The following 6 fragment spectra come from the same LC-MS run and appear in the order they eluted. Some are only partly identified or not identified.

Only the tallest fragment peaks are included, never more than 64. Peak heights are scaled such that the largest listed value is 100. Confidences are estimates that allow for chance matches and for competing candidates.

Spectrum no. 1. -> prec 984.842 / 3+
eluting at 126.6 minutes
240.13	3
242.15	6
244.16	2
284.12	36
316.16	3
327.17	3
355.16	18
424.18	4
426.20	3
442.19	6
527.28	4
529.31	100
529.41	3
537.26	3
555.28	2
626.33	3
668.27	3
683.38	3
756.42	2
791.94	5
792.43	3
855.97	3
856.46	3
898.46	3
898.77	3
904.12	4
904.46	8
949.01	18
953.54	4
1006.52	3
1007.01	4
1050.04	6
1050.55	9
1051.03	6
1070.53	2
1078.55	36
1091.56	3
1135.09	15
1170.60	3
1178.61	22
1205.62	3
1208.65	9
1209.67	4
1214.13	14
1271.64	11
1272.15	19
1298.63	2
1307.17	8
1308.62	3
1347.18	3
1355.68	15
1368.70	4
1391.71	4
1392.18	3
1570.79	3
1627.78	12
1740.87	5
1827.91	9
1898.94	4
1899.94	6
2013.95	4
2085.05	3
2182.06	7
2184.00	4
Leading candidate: GIAPADASLGSDWQAFRPASPVLDPVTGR with an M+1 precursor - almost certain, 99%
Elemental formula: C131H203N37O41
Assigned peaks:
240.13	3 [internal-APA]
242.15	6 [b3]
244.16	2 [unknown]
284.12	36 [internal-PAD]
316.16	3 [y3-NH3]
327.17	3 [unknown]
355.16	18 [internal-APAD]
424.18	4 [unknown]
426.20	3 [unknown]
442.19	6 [internal-PADAS]
527.28	4 [unknown]
529.31	100 [y5]
529.41	3 [unknown]
537.26	3 [unknown]
555.28	2 [internal-PADASL]
626.33	3 [y6-H2O]
668.27	3 [unknown]
683.38	3 [unknown]
756.42	2 [y14++]
791.94	5 [y15++]
792.43	3 [unknown]
855.97	3 [y16++]
856.46	3 [unknown]
898.46	3 [unknown]
898.77	3 [unknown]
904.12	4 [y26+++]
904.46	8 [y26+++ isotope]
949.01	18 [y17++]
953.54	4 [y9]
1006.52	3 [y18++]
1007.01	4 [unknown]
1050.04	6 [y19++]
1050.55	9 [y19++ isotope]
1051.03	6 [unknown]
1070.53	2 [unknown]
1078.55	36 [y20++]
1091.56	3 [unknown]
1135.09	15 [y21++]
1170.60	3 [unknown]
1178.61	22 [y22++]
1205.62	3 [y23-NH3++]
1208.65	9 [unknown]
1209.67	4 [unknown]
1214.13	14 [y23++]
1271.64	11 [y24++]
1272.15	19 [y24++ isotope]
1298.63	2 [y25-NH3++]
1307.17	8 [y25++]
1308.62	3 [unknown]
1347.18	3 [y26-NH3++]
1355.68	15 [y26++]
1368.70	4 [unknown]
1391.71	4 [unknown]
1392.18	3 [unknown]
1570.79	3 [unknown]
1627.78	12 [unknown]
1740.87	5 [unknown]
1827.91	9 [unknown]
1898.94	4 [unknown]
1899.94	6 [unknown]
2013.95	4 [unknown]
2085.05	3 [unknown]
2182.06	7 [unknown]
2184.00	4 [unknown]

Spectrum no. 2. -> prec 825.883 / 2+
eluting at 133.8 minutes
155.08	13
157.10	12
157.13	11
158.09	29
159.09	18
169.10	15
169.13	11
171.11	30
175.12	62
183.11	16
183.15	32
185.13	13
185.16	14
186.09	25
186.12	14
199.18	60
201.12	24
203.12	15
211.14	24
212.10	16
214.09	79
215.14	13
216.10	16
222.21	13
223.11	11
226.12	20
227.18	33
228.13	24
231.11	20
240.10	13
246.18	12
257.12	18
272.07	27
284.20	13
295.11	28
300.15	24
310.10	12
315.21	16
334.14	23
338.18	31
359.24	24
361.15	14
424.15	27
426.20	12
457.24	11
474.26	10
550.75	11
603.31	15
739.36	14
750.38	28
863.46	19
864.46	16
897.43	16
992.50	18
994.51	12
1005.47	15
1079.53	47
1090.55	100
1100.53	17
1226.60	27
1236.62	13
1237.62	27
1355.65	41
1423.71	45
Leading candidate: FM[+15.9949]EFSELFEDAIR with an M+1 precursor - almost certain, 99%
Elemental formula: C75H108N16O24S
Assigned peaks:
155.08	13 [unknown]
157.10	12 [unknown]
157.13	11 [unknown]
158.09	29 [y1-NH3]
159.09	18 [unknown]
169.10	15 [unknown]
169.13	11 [unknown]
171.11	30 [unknown]
175.12	62 [y1]
183.11	16 [unknown]
183.15	32 [unknown]
185.13	13 [unknown]
185.16	14 [unknown]
186.09	25 [unknown]
186.12	14 [unknown]
199.18	60 [unknown]
201.12	24 [unknown]
203.12	15 [unknown]
211.14	24 [unknown]
212.10	16 [unknown]
214.09	79 [unknown]
215.14	13 [unknown]
216.10	16 [unknown]
222.21	13 [unknown]
223.11	11 [unknown]
226.12	20 [unknown]
227.18	33 [unknown]
228.13	24 [unknown]
231.11	20 [b2-CH4SO]
240.10	13 [unknown]
246.18	12 [unknown]
257.12	18 [unknown]
272.07	27 [unknown]
284.20	13 [unknown]
295.11	28 [b2]
300.15	24 [internal-DAI]
310.10	12 [unknown]
315.21	16 [unknown]
334.14	23 [unknown]
338.18	31 [unknown]
359.24	24 [y3]
361.15	14 [unknown]
424.15	27 [b3]
426.20	12 [unknown]
457.24	11 [y4-NH3]
474.26	10 [y4]
550.75	11 [unknown]
603.31	15 [y5]
739.36	14 [unknown]
750.38	28 [y6]
863.46	19 [y7]
864.46	16 [unknown]
897.43	16 [unknown]
992.50	18 [y8]
994.51	12 [unknown]
1005.47	15 [unknown]
1079.53	47 [y9]
1090.55	100 [unknown]
1100.53	17 [unknown]
1226.60	27 [y10]
1236.62	13 [unknown]
1237.62	27 [unknown]
1355.65	41 [y11]
1423.71	45 [unknown]

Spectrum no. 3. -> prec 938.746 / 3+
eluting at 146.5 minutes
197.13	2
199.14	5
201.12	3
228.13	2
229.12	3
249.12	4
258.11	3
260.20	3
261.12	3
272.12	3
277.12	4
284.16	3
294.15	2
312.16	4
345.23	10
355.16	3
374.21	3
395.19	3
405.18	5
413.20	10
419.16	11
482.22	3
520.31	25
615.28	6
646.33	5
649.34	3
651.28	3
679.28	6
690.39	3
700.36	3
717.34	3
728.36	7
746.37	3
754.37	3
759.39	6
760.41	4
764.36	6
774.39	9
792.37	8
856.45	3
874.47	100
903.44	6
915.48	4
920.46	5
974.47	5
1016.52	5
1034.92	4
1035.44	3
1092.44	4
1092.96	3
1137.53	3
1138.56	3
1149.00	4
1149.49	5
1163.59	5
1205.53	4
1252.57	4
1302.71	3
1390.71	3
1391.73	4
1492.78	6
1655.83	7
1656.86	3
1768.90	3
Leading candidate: FEQLLDLC[+57.0215]GVDYSDYAEGAWDGLR plus a sodium ion in place of a proton (+21.982 Da), site not determined - highly likely, 90%
Assigned peaks:
197.13	2 [unknown]
199.14	5 [unknown]
201.12	3 [unknown]
228.13	2 [unknown]
229.12	3 [unknown]
249.12	4 [a2]
258.11	3 [internal-AEG]
260.20	3 [unknown]
261.12	3 [unknown]
272.12	3 [unknown]
277.12	4 [b2]
284.16	3 [unknown]
294.15	2 [unknown]
312.16	4 [unknown]
345.23	10 [y3]
355.16	3 [unknown]
374.21	3 [unknown]
395.19	3 [unknown]
405.18	5 [b3]
413.20	10 [unknown]
419.16	11 [unknown]
482.22	3 [unknown]
520.31	25 [unknown]
615.28	6 [unknown]
646.33	5 [y5]
649.34	3 [unknown]
651.28	3 [unknown]
679.28	6 [unknown]
690.39	3 [unknown]
700.36	3 [unknown]
717.34	3 [unknown]
728.36	7 [b6-H2O]
746.37	3 [b6]
754.37	3 [unknown]
759.39	6 [unknown]
760.41	4 [unknown]
764.36	6 [unknown]
774.39	9 [y7]
792.37	8 [unknown]
856.45	3 [unknown]
874.47	100 [unknown]
903.44	6 [y8]
915.48	4 [unknown]
920.46	5 [unknown]
974.47	5 [y9]
1016.52	5 [unknown]
1034.92	4 [y18++]
1035.44	3 [unknown]
1092.44	4 [y19++]
1092.96	3 [unknown]
1137.53	3 [y10]
1138.56	3 [unknown]
1149.00	4 [y20++]
1149.49	5 [unknown]
1163.59	5 [unknown]
1205.53	4 [y21++]
1252.57	4 [y11]
1302.71	3 [unknown]
1390.71	3 [unknown]
1391.73	4 [unknown]
1492.78	6 [unknown]
1655.83	7 [unknown]
1656.86	3 [unknown]
1768.90	3 [unknown]

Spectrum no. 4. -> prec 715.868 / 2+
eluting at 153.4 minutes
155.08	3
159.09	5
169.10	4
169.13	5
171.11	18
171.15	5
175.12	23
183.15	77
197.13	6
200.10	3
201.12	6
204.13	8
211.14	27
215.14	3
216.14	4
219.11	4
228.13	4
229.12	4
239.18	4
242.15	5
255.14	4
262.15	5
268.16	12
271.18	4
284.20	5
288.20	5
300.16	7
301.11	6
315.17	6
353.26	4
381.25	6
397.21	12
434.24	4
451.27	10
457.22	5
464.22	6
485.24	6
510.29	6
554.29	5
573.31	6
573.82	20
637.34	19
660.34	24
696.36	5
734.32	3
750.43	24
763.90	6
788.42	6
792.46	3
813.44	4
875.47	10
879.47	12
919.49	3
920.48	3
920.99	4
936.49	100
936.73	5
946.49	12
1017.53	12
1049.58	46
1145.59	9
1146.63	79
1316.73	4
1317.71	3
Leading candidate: GDIGAAASKPVMEGK - highly likely, 90%
Elemental formula: C60H103N17O21S; Specificity: one end was not made by the enzyme
Assigned peaks:
155.08	3 [unknown]
159.09	5 [unknown]
169.10	4 [unknown]
169.13	5 [unknown]
171.11	18 [unknown]
171.15	5 [unknown]
175.12	23 [unknown]
183.15	77 [unknown]
197.13	6 [unknown]
200.10	3 [unknown]
201.12	6 [unknown]
204.13	8 [y2]
211.14	27 [unknown]
215.14	3 [unknown]
216.14	4 [unknown]
219.11	4 [unknown]
228.13	4 [unknown]
229.12	4 [unknown]
239.18	4 [unknown]
242.15	5 [unknown]
255.14	4 [unknown]
262.15	5 [unknown]
268.16	12 [unknown]
271.18	4 [unknown]
284.20	5 [unknown]
288.20	5 [unknown]
300.16	7 [unknown]
301.11	6 [unknown]
315.17	6 [y3-H2O]
353.26	4 [unknown]
381.25	6 [unknown]
397.21	12 [unknown]
434.24	4 [unknown]
451.27	10 [unknown]
457.22	5 [unknown]
464.22	6 [y4]
485.24	6 [b6]
510.29	6 [unknown]
554.29	5 [unknown]
573.31	6 [y12++]
573.82	20 [unknown]
637.34	19 [unknown]
660.34	24 [y6]
696.36	5 [unknown]
734.32	3 [unknown]
750.43	24 [unknown]
763.90	6 [unknown]
788.42	6 [y7]
792.46	3 [unknown]
813.44	4 [unknown]
875.47	10 [y8]
879.47	12 [unknown]
919.49	3 [unknown]
920.48	3 [unknown]
920.99	4 [unknown]
936.49	100 [unknown]
936.73	5 [unknown]
946.49	12 [y9]
1017.53	12 [y10]
1049.58	46 [unknown]
1145.59	9 [y12]
1146.63	79 [unknown]
1316.73	4 [unknown]
1317.71	3 [unknown]

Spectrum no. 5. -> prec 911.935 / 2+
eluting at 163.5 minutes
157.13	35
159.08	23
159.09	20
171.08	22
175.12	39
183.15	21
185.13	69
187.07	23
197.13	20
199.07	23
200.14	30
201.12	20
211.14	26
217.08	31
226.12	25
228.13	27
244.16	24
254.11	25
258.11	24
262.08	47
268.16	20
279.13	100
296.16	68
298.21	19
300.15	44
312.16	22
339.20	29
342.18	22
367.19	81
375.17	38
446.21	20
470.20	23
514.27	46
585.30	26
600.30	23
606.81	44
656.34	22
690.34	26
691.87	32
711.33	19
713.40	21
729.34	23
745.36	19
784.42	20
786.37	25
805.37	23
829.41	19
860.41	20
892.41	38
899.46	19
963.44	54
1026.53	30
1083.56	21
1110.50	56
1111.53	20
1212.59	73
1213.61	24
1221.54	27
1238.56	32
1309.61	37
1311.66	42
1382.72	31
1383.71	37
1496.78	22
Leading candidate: [-18.0106]-ELAAFAQFASDLDDATR - more likely than not, 75%
Assigned peaks:
157.13	35 [unknown]
159.08	23 [unknown]
159.09	20 [unknown]
171.08	22 [unknown]
175.12	39 [y1]
183.15	21 [unknown]
185.13	69 [unknown]
187.07	23 [unknown]
197.13	20 [a2]
199.07	23 [unknown]
200.14	30 [unknown]
201.12	20 [unknown]
211.14	26 [unknown]
217.08	31 [unknown]
226.12	25 [unknown]
228.13	27 [unknown]
244.16	24 [unknown]
254.11	25 [unknown]
258.11	24 [unknown]
262.08	47 [unknown]
268.16	20 [a3]
279.13	100 [unknown]
296.16	68 [b3]
298.21	19 [unknown]
300.15	44 [unknown]
312.16	22 [unknown]
339.20	29 [a4]
342.18	22 [unknown]
367.19	81 [b4]
375.17	38 [unknown]
446.21	20 [unknown]
470.20	23 [unknown]
514.27	46 [b5]
585.30	26 [b6]
600.30	23 [unknown]
606.81	44 [unknown]
656.34	22 [unknown]
690.34	26 [y6]
691.87	32 [unknown]
711.33	19 [unknown]
713.40	21 [unknown]
729.34	23 [unknown]
745.36	19 [unknown]
784.42	20 [unknown]
786.37	25 [unknown]
805.37	23 [y7]
829.41	19 [unknown]
860.41	20 [unknown]
892.41	38 [y8]
899.46	19 [unknown]
963.44	54 [y9]
1026.53	30 [unknown]
1083.56	21 [unknown]
1110.50	56 [y10]
1111.53	20 [unknown]
1212.59	73 [unknown]
1213.61	24 [unknown]
1221.54	27 [y11-NH3]
1238.56	32 [y11]
1309.61	37 [y12]
1311.66	42 [unknown]
1382.72	31 [unknown]
1383.71	37 [unknown]
1496.78	22 [unknown]

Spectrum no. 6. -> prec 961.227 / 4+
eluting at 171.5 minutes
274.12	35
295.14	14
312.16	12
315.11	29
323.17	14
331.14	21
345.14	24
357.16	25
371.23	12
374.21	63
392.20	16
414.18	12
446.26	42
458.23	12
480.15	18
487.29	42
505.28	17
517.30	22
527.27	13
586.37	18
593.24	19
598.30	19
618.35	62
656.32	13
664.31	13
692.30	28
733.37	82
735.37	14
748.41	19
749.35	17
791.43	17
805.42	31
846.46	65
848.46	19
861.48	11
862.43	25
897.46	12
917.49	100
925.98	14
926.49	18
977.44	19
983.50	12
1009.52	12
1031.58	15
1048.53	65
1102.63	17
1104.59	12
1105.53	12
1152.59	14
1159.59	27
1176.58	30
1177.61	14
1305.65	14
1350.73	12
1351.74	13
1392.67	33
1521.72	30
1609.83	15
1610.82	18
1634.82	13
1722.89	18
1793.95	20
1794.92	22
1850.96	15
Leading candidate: LC[+57.0215]GFDVGLDKPFFLIAGPC[+57.0215]VIESEQMALDTAGELK with an M+1 precursor - almost certain, 99%
Elemental formula: C172H270N40O53S3
Assigned peaks:
274.12	35 [b2]
295.14	14 [unknown]
312.16	12 [unknown]
315.11	29 [internal-GPC[+57.0215]]
323.17	14 [unknown]
331.14	21 [b3]
345.14	24 [internal-SEQ]
357.16	25 [internal-PC[+57.0215]V]
371.23	12 [y3-H2O]
374.21	63 [unknown]
392.20	16 [internal-PFF]
414.18	12 [internal-GPC[+57.0215]V]
446.26	42 [y4]
458.23	12 [unknown]
480.15	18 [internal-C[+57.0215]GFD]
487.29	42 [unknown]
505.28	17 [internal-PFFL]
517.30	22 [y5]
527.27	13 [unknown]
586.37	18 [unknown]
593.24	19 [b5]
598.30	19 [unknown]
618.35	62 [y6]
656.32	13 [unknown]
664.31	13 [a6]
692.30	28 [b6]
733.37	82 [y7]
735.37	14 [unknown]
748.41	19 [unknown]
749.35	17 [unknown]
791.43	17 [unknown]
805.42	31 [b14++]
846.46	65 [y8]
848.46	19 [unknown]
861.48	11 [unknown]
862.43	25 [b8]
897.46	12 [b16++]
917.49	100 [y9]
925.98	14 [b17++]
926.49	18 [b17++ isotope]
977.44	19 [b9]
983.50	12 [unknown]
1009.52	12 [unknown]
1031.58	15 [unknown]
1048.53	65 [y10]
1102.63	17 [unknown]
1104.59	12 [unknown]
1105.53	12 [b10]
1152.59	14 [unknown]
1159.59	27 [y11-NH3]
1176.58	30 [y11]
1177.61	14 [unknown]
1305.65	14 [y12]
1350.73	12 [unknown]
1351.74	13 [unknown]
1392.67	33 [y13]
1521.72	30 [y14]
1609.83	15 [b14]
1610.82	18 [unknown]
1634.82	13 [y15]
1722.89	18 [b15]
1793.95	20 [b16]
1794.92	22 [unknown]
1850.96	15 [b17]

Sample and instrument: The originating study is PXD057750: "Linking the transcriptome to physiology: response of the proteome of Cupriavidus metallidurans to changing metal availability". Sample organism: Cupriavidus metallidurans CH34. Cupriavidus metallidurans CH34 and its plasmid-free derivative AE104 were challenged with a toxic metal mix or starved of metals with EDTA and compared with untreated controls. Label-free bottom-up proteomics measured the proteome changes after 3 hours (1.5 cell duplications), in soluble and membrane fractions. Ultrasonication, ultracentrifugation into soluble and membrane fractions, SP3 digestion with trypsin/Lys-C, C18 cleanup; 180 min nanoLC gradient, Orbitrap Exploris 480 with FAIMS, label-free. Experimental condition: medium: Tris-buffered mineral salt medium with sodium gluconate. The proteins had been digested by trypsin. The instrument was Orbitrap Exploris 480, and the fragmentation method was HCD.